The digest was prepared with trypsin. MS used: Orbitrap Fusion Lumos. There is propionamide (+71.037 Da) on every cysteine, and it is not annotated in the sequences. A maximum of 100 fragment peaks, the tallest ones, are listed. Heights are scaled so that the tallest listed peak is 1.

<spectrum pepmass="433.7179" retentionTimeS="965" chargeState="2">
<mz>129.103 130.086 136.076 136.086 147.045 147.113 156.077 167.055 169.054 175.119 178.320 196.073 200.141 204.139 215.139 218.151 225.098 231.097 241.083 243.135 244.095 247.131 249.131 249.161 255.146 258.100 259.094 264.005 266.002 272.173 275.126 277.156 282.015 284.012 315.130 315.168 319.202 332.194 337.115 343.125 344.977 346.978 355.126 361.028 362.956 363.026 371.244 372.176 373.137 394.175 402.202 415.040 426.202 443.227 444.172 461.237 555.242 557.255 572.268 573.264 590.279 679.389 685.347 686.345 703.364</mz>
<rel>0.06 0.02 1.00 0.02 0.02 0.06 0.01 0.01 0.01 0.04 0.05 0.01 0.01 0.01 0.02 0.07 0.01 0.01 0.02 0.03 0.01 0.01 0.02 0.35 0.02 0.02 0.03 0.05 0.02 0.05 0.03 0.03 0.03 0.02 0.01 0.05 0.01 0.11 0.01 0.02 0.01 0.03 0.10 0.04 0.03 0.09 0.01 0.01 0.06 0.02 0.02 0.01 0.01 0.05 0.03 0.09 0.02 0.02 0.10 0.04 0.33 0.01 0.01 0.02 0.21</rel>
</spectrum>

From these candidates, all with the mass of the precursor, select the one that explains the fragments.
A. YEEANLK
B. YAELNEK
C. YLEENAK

Choose C, YLEENAK.

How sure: 99%
Peaks accounted for:
147.113	y1
218.151	y2
332.194	y3
461.237	y4
590.279	y5
703.364	y6
277.156	b2
129.103	y1-H2O
130.086	y1-NH3
200.141	y2-H2O
315.168	y3-NH3
443.227	y4-H2O
572.268	y5-H2O
685.347	y6-H2O
686.345	y6-NH3
249.161	a2
215.139	LE-CO internal
231.097	EE-CO internal
241.083	EE-H2O internal
243.135	LE internal
244.095	EN internal
259.094	EE internal
315.130	ENA internal
355.126	EEN-H2O internal
372.176	LEE internal
373.137	EEN internal
444.172	EENA internal
136.076	imm. Y